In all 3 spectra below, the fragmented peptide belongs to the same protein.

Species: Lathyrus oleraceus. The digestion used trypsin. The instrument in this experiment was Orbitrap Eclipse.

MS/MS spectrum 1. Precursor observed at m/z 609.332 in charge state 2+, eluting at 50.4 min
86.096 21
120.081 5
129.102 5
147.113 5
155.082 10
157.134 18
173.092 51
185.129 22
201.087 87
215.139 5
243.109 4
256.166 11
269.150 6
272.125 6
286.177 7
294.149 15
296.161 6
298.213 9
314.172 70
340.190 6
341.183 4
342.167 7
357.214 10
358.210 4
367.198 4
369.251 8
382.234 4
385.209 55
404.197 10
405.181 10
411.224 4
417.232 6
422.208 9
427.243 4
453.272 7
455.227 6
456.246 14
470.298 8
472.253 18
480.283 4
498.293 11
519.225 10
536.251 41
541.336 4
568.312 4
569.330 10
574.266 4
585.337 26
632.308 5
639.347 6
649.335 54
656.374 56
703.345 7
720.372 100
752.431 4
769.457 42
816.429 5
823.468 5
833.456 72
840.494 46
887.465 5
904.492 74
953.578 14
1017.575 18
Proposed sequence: AEIALALNQM(ox)K [99%]
Labelled peaks: immonium L/I (86.10), y1-H2O (129.10), y1 (147.11), int IA-CO (157.13), a2 (173.09), int IA (185.13), b2 (201.09), int NQ (243.11), int ALA (256.17), a3 (286.18), y2 (294.15), b3-H2O (296.16), int IAL (298.21), b3 (314.17), a4 (357.21), y3-CH4SO (358.21), b4-H2O (367.20), int IALA (369.25), b4 (385.21), y3-H2O (404.20), y3-NH3 (405.18), y7^2 (417.23), y3 (422.21), a5 (470.30), y4-CH4SO (472.25), b5-H2O (480.28), b5 (498.29), y4-NH3 (519.23), y4 (536.25), a6 (541.34), b6 (569.33), y5-CH4SO (585.34), y5-NH3 (632.31), y5 (649.34), y6-CH4SO (656.37), y6-NH3 (703.35), y6 (720.37), y7-CH4SO (769.46), y7-NH3 (816.43), y7 (833.46), y8-CH4SO (840.49), y8-NH3 (887.47), y8 (904.49), y9-CH4SO (953.58), y9 (1017.58)

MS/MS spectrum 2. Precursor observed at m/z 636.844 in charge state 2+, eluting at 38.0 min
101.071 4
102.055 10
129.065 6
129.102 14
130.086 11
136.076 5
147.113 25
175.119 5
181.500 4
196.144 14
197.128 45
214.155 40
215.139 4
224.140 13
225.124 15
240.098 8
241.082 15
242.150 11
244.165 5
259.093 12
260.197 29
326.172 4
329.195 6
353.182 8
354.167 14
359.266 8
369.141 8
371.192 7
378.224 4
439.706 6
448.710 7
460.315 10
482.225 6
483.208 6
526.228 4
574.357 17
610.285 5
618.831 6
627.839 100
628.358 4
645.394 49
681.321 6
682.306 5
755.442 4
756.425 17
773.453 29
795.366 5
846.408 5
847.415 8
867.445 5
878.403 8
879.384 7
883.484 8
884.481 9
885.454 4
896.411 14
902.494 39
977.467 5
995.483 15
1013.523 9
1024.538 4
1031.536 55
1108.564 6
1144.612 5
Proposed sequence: QLEEQANTVLK [99%]
Labelled peaks: a1 (101.07), immonium E (102.06), y1-H2O (129.10), y1-NH3 (130.09), y1 (147.11), a2 (214.16), b2-H2O (224.14), b2-NH3 (225.12), int EE-H2O (241.08), b2 (242.15), int EE (259.09), y2 (260.20), b3-H2O (353.18), b3-NH3 (354.17), y3 (359.27), b3 (371.19), y7-H2O^2 (378.22), y4 (460.32), b4-H2O (482.23), b4-NH3 (483.21), y5 (574.36), b5-H2O (610.29), p-H2O^2 (627.84), y6 (645.39), b6-H2O (681.32), b6-NH3 (682.31), y7-H2O (755.44), y7-NH3 (756.43), y7 (773.45), b7-H2O (795.37), y8-H2O (884.48), b8-H2O (896.41), y8 (902.49), b9-H2O (995.48), y9-H2O (1013.52), y9 (1031.54), b10-H2O (1108.56), y10 (1144.61)

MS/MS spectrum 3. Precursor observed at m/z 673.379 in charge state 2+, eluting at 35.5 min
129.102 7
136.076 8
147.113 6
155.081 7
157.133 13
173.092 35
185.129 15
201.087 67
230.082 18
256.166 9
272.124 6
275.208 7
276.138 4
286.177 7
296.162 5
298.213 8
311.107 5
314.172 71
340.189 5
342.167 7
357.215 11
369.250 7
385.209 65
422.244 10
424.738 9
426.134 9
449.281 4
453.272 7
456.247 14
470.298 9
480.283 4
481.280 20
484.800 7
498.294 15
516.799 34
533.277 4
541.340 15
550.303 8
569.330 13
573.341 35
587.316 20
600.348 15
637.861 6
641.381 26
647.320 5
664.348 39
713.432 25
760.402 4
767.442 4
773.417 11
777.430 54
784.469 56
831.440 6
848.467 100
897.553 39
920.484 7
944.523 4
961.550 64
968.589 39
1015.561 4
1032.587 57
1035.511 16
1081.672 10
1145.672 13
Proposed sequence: AEIALALNQM(ox)KK [99%]
Labelled peaks: y1-H2O (129.10), y1 (147.11), int IA-CO (157.13), a2 (173.09), int IA (185.13), b2 (201.09), int ALA (256.17), y2 (275.21), int M(ox)K (276.14), a3 (286.18), b3-H2O (296.16), int IAL (298.21), b3 (314.17), a4 (357.22), int IALA (369.25), b4 (385.21), y3 (422.24), y7^2 (424.74), y8-CH4SO^2 (449.28), a5 (470.30), b5-H2O (480.28), y8^2 (481.28), y9-CH4SO^2 (484.80), b5 (498.29), y9^2 (516.80), y4-NH3 (533.28), y10-CH4SO^2 (541.34), y4 (550.30), b6 (569.33), y10^2 (573.34), y5-CH4SO (600.35), y11^2 (637.86), p-CH4SO^2 (641.38), y5-NH3 (647.32), y5 (664.35), y6-CH4SO (713.43), y6-NH3 (760.40), y6 (777.43), y7-CH4SO (784.47), y7-NH3 (831.44), y7 (848.47), y8-CH4SO (897.55), y8-NH3 (944.52), y8 (961.55), y9-CH4SO (968.59), y9-NH3 (1015.56), y9 (1032.59), y10-CH4SO (1081.67), y10 (1145.67)

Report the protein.
ATP synthase subunit b', chloroplastic (KIW84_020201, A0A9D5B718, Pisum sativum).

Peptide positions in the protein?
QLEEQANTVLK (185-195), AEIALALNQMK (199-209), AEIALALNQMKK (199-210).

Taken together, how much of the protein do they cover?
The sequence coverage is 23 of 268 residues, equal to 9%.